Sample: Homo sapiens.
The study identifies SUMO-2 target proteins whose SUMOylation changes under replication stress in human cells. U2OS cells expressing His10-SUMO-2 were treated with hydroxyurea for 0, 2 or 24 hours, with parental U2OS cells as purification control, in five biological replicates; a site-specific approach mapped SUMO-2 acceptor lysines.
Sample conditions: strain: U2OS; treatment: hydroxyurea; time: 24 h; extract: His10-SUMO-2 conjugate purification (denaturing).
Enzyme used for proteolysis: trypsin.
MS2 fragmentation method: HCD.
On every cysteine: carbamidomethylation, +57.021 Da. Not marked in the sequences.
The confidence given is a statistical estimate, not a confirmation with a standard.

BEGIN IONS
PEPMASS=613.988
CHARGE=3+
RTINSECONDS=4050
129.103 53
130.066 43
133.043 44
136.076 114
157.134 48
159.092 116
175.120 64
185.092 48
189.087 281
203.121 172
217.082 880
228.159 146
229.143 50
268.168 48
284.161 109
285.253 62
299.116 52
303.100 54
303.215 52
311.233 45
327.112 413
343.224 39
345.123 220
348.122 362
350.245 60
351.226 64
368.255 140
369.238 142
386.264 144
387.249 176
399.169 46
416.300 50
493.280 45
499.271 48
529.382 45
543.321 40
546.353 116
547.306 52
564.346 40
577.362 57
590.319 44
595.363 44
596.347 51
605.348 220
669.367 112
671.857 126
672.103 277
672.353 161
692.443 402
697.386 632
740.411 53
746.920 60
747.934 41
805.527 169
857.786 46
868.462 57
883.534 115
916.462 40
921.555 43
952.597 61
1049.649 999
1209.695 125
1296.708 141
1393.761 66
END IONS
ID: SEMVPSCPFIYIIRK (confident)
Formula: C84H134N20O22S2
Source protein: Nuclear pore complex protein Nup85 (NUP85, Q9BW27)
Location: 45-59
Taxon: Homo sapiens
Annotation: {"y8": 1049.649, "b2": 217.082, "y11++": 697.386, "int(PSC-H2O)": 327.112, "y5": 692.443, "b3": 348.122, "a2": 189.087, "int(PSC)": 345.123, "y9++": 605.348, "y6": 805.527, "y10": 1296.708, "Imm-Y": 136.076, "int(VPS)": 284.161, "y11": 1393.761, "y7": 952.597, "y12++": 746.920, "y1-H2O": 129.103, "y2": 303.215, "y3": 416.300, "int(PS)": 185.092, "y4": 529.382, "Imm-C(cam)": 133.043}